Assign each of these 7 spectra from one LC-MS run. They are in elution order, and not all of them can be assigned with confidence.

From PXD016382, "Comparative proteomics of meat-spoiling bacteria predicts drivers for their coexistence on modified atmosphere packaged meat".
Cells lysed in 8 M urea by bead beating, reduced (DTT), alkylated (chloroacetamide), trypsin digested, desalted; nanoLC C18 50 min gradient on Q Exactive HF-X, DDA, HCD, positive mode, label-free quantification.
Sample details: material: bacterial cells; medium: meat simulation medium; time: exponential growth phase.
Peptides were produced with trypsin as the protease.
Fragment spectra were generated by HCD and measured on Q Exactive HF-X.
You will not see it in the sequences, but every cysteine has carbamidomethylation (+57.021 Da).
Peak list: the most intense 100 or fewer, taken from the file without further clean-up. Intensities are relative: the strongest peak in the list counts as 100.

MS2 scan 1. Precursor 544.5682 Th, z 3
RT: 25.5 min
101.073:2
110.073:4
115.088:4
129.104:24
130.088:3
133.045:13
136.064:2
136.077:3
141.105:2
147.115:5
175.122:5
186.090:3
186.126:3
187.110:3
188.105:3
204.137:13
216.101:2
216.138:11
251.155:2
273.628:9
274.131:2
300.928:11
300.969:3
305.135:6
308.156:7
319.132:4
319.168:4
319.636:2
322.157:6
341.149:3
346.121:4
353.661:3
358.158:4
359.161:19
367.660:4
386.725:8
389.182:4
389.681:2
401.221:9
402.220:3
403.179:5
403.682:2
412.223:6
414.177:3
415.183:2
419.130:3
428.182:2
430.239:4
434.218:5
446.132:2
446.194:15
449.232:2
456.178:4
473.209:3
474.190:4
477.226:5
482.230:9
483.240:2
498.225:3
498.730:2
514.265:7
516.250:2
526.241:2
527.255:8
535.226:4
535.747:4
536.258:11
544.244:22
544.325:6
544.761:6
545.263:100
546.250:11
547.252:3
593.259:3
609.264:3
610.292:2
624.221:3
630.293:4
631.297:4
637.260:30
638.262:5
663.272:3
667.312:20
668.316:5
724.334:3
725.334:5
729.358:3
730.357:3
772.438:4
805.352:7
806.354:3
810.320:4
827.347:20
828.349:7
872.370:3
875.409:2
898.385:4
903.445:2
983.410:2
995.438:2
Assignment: SH[Oxidation]HVCPACGQYDGK
Probability correct: 35%
Not ruled out: SHH[Oxidation]VCPACGQYDGK (35%); other (30%)
Annotation for the first candidate:
147.12	y(1)
204.14	y(2)
319.17	y(3)
482.23	y(4)
610.29	y(5)
667.31	y(6)
827.35	y(7)
414.18	y(7)^2
898.39	y(8)
995.44	y(9)
498.23	y(9)^2
477.23	b(4)
637.26	b(5)
319.13	b(5)^2
367.66	b(6)^2
805.35	b(7)
403.18	b(7)^2
129.10	y(1)-H2O
130.09	y(1)-NH3
186.13	y(2)-H2O
187.11	y(2)-NH3
593.26	y(5)-NH3
810.32	y(7)-NH3
474.19	b(8)-H2O^2
449.23	a(4)
609.26	a(5)
346.12	internal CGQ
101.07	Q immonium
110.07	H immonium
133.05	C(cam) immonium
136.08	Y immonium
319.64	b(5)^2 13C
403.68	b(7)^2 13C
498.73	y(9)^2 13C
638.26	b(5) 13C
668.32	y(6) 13C
806.35	b(7) 13C
828.35	y(7) 13C

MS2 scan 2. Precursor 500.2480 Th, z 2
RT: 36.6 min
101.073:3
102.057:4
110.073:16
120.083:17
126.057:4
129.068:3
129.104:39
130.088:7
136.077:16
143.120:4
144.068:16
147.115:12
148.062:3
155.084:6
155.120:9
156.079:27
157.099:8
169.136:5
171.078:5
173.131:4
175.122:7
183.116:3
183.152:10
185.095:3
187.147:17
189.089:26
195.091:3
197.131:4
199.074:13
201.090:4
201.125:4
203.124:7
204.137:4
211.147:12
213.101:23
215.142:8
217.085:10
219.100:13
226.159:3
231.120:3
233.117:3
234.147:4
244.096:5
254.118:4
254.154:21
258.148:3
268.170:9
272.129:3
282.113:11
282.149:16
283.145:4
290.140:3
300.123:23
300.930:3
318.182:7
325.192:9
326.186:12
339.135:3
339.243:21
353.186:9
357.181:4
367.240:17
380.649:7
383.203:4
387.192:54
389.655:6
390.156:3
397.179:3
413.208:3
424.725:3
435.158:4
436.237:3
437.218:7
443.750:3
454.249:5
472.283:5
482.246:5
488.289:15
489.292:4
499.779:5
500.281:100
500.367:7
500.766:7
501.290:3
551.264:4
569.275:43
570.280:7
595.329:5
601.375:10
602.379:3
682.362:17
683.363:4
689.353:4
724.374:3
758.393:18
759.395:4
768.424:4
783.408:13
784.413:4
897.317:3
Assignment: DTTIDQLGH
Probability correct: 99%
Annotation:
156.08	y(1)
213.10	y(2)
326.19	y(3)
454.25	y(4)
569.28	y(5)
682.36	y(6)
783.41	y(7)
217.09	b(2)
195.09	y(2)-H2O
436.24	y(4)-H2O
437.22	y(4)-NH3
551.26	y(5)-H2O
383.20	y(7)-H2O^2
199.07	b(2)-H2O
300.12	b(3)-H2O
413.21	b(4)-H2O
189.09	a(2)
290.14	a(3)
357.18	internal IDQ
101.07	Q immonium
110.07	H immonium
570.28	y(5) 13C
683.36	y(6) 13C
784.41	y(7) 13C

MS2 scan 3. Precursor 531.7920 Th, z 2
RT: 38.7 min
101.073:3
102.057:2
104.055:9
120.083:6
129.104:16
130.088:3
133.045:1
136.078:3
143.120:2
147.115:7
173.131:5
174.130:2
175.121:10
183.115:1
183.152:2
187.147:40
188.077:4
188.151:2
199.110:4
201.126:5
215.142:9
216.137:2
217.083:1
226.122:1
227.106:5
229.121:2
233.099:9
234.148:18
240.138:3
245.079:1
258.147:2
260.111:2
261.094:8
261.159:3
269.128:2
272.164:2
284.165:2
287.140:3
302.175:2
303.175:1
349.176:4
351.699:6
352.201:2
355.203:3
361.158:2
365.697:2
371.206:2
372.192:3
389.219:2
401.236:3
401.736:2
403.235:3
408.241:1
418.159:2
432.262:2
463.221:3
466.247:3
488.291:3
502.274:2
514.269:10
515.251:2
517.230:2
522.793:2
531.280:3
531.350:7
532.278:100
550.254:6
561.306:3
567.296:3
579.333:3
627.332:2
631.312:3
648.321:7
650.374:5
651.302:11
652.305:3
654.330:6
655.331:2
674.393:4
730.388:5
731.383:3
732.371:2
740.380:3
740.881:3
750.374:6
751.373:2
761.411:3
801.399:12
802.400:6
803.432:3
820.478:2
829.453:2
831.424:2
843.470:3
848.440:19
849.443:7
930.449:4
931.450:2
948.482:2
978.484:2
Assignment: TLSLCVQNK
Probability correct: 99%
Annotation:
147.12	y(1)
261.16	y(2)
389.22	y(3)
488.29	y(4)
648.32	y(5)
761.41	y(6)
848.44	y(7)
215.14	b(2)
302.18	b(3)
129.10	y(1)-H2O
130.09	y(1)-NH3
371.21	y(3)-H2O
372.19	y(3)-NH3
284.17	b(3)-H2O
187.15	a(2)
361.16	internal SLC
101.07	Q immonium
133.05	C(cam) immonium
188.15	a(2) 13C
849.44	y(7) 13C

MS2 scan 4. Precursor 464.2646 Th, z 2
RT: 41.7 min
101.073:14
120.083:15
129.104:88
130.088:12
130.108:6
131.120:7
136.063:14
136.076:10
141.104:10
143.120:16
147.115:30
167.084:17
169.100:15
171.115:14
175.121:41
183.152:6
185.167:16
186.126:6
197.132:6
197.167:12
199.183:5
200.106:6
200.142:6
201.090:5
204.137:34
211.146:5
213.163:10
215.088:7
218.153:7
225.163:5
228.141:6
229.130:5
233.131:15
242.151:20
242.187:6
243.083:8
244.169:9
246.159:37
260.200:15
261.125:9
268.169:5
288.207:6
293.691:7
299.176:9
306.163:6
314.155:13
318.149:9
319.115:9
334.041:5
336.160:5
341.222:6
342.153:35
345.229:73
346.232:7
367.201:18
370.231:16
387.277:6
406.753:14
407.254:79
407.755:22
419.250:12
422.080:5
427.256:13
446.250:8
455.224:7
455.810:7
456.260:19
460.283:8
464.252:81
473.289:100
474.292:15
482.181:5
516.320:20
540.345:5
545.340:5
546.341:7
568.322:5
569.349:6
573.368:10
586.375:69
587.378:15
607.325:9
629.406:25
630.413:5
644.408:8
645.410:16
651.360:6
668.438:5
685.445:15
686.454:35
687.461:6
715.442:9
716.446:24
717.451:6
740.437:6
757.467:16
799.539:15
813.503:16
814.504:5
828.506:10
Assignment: [Glu->pyro-Glu]-EMVLQVAR
Probability correct: 75%
Not ruled out: other (25%)
Annotation:
175.12	y(1)
246.16	y(2)
345.23	y(3)
473.29	y(4)
586.38	y(5)
293.69	y(5)^2
685.45	y(6)
243.08	b(2)
342.15	b(3)
229.13	y(2)-NH3
456.26	y(4)-NH3
569.35	y(5)-NH3
215.09	a(2)
314.16	a(3)
299.18	internal QVA
341.22	internal VLQ
101.07	Q immonium
346.23	y(3) 13C
474.29	y(4) 13C
587.38	y(5) 13C

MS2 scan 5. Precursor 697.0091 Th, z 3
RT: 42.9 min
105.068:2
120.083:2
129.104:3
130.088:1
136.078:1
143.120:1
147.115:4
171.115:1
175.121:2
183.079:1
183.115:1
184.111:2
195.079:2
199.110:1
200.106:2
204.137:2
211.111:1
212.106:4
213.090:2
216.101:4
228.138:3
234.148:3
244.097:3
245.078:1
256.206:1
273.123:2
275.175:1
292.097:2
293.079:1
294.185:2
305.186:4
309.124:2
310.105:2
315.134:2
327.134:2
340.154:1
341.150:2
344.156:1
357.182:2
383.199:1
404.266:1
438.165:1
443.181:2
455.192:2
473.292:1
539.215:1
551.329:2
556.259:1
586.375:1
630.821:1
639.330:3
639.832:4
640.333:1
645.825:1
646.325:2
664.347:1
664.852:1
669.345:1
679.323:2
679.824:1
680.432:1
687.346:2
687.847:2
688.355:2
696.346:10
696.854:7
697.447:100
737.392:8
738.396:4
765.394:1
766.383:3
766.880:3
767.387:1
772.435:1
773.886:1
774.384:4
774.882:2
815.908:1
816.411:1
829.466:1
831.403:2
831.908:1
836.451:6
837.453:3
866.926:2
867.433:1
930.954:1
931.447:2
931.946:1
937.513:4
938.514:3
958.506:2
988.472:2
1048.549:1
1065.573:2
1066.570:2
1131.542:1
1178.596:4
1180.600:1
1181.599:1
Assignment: LNEANPDELRAEDN[Deamidated]NVFK
Probability correct: 45%
Not ruled out: LNEANPDELRAEDNN[Deamidated]VFK (30%); LNEAN[Deamidated]PDELRAEDNNVFK (10%); other (15%)
Annotation for the first candidate:
147.12	y(1)
294.19	y(2)
774.38	y(13)^2
831.40	y(14)^2
866.93	y(15)^2
931.45	y(16)^2
988.47	y(17)^2
228.14	b(2)
357.18	b(3)
129.10	y(1)-H2O
130.09	y(1)-NH3
211.11	b(2)-NH3
340.15	b(3)-NH3
120.08	F immonium
774.88	y(13)^2 13C
831.91	y(14)^2 13C
867.43	y(15)^2 13C
931.95	y(16)^2 13C

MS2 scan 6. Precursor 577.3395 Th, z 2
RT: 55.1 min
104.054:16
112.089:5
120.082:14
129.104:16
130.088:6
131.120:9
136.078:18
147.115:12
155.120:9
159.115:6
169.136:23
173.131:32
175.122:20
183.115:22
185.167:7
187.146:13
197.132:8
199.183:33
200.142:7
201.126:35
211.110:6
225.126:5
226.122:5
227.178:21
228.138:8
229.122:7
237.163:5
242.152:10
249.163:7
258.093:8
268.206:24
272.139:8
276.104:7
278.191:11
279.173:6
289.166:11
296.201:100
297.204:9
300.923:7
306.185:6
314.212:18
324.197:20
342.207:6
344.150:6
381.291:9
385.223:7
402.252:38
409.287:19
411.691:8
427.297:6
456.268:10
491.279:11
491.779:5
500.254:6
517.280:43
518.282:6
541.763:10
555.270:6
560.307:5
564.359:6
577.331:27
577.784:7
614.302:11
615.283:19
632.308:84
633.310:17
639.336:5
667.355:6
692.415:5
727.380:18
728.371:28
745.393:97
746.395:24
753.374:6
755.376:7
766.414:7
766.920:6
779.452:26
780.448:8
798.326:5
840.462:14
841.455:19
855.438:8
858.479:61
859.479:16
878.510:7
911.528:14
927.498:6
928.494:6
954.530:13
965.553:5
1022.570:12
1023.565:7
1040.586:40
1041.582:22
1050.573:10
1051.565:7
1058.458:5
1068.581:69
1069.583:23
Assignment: LS[Dehydrated]LLIDDINR
Probability correct: 85%
Not ruled out: other (15%)
Annotation:
175.12	y(1)
289.17	y(2)
402.25	y(3)
517.28	y(4)
632.31	y(5)
745.39	y(6)
858.48	y(7)
1040.59	y(9)
183.12	b(2)
296.20	b(3)
409.29	b(4)
272.14	y(2)-NH3
385.22	y(3)-NH3
500.25	y(4)-NH3
614.30	y(5)-H2O
615.28	y(5)-NH3
727.38	y(6)-H2O
728.37	y(6)-NH3
840.46	y(7)-H2O
841.46	y(7)-NH3
954.53	y(8)-NH3
1022.57	y(9)-H2O
278.19	b(3)-H2O
155.12	a(2)
268.21	a(3)
381.29	a(4)
199.18	internal LL-CO
200.14	internal IN-CO
201.13	internal ID-CO
227.18	internal LL
228.14	internal IN
229.12	internal ID
342.21	internal LID
344.15	internal IDD
112.09	R-NH3 immonium
297.20	b(3) 13C
518.28	y(4) 13C
633.31	y(5) 13C
746.40	y(6) 13C
859.48	y(7) 13C
1023.57	y(9)-H2O 13C
1041.58	y(9) 13C

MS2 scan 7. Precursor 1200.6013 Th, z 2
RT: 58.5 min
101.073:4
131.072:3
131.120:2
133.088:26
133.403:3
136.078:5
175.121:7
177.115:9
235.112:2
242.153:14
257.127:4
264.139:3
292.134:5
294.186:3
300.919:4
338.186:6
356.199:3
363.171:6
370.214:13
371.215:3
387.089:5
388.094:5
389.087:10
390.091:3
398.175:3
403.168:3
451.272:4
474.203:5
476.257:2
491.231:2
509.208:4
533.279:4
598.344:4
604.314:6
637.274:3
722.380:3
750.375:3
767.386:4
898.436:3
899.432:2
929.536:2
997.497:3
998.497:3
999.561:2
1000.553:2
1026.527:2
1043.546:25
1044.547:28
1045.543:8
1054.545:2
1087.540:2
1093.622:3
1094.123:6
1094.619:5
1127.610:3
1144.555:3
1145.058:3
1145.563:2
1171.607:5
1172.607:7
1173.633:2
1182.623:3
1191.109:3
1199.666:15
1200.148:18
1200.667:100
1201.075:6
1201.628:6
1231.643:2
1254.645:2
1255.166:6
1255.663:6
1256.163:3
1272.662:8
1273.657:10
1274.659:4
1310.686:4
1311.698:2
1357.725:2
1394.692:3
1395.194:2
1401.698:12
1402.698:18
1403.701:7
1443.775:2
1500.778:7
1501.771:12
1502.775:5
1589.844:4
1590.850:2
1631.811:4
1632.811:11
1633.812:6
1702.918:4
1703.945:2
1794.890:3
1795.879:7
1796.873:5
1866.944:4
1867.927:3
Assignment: LQQYAYMVETQPNSFFIYR picked at isotope +2
Probability correct: 99%
Annotation:
175.12	y(1)
338.19	y(2)
451.27	y(3)
598.34	y(4)
1043.55	y(8)
1171.61	y(9)
1272.66	y(10)
1401.70	y(11)
1500.78	y(12)
1631.81	y(13)
1794.89	y(14)
242.15	b(2)
370.21	b(3)
533.28	b(4)
604.31	b(5)
767.39	b(6)
898.44	b(7)
997.50	b(8)
1026.53	y(8)-NH3
1254.65	y(10)-H2O
363.17	internal QYA
398.18	internal YAY
491.23	internal QQYA
101.07	Q immonium
136.08	Y immonium
371.22	b(3) 13C
899.43	b(7) 13C
998.50	b(8) 13C
1044.55	y(8) 13C
1045.54	y(8) 13C2
1172.61	y(9) 13C
1273.66	y(10) 13C
1274.66	y(10) 13C2
1402.70	y(11) 13C
1403.70	y(11) 13C2
1501.77	y(12) 13C
1502.78	y(12) 13C2
1632.81	y(13) 13C
1633.81	y(13) 13C2
1795.88	y(14) 13C
1796.87	y(14) 13C2